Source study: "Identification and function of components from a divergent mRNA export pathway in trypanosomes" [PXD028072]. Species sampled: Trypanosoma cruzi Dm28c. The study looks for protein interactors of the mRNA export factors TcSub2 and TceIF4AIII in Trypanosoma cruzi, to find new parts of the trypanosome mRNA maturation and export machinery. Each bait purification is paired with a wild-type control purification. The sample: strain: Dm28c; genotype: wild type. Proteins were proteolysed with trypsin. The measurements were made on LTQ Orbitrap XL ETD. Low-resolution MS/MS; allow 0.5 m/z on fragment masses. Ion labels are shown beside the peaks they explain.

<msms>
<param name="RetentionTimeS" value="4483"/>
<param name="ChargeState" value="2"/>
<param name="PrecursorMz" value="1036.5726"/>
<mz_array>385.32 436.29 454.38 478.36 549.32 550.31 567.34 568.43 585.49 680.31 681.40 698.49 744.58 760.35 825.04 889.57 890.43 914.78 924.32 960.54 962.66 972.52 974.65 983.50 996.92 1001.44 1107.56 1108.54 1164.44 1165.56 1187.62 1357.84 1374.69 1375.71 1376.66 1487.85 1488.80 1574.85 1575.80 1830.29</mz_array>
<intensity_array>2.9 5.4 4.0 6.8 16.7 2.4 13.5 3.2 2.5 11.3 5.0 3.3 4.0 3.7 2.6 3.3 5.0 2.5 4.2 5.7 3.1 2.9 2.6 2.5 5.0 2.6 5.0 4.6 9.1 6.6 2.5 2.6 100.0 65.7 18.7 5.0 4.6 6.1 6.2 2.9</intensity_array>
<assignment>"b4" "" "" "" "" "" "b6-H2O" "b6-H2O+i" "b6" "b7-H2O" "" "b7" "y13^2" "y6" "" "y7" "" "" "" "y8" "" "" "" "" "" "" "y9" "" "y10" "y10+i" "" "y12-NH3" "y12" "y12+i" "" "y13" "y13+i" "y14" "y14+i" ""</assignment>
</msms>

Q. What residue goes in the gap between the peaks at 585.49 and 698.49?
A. Subtraction gives 113.00, which matches the residue mass of leucine or isoleucine (L/I) (113.08).

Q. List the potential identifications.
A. IISAISIPLGFAEQLQDTR (prob. 0.99)

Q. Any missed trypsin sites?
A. None.

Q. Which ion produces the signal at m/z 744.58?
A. Ion: y13^2. m/z: 744.58. Corresponds to the last 13 residues (IPLGFAEQLQDTR), charge 2+.

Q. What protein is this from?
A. Glutaredoxin domain-containing protein (TCDM_12000, V5AYZ4), residues 161 to 179.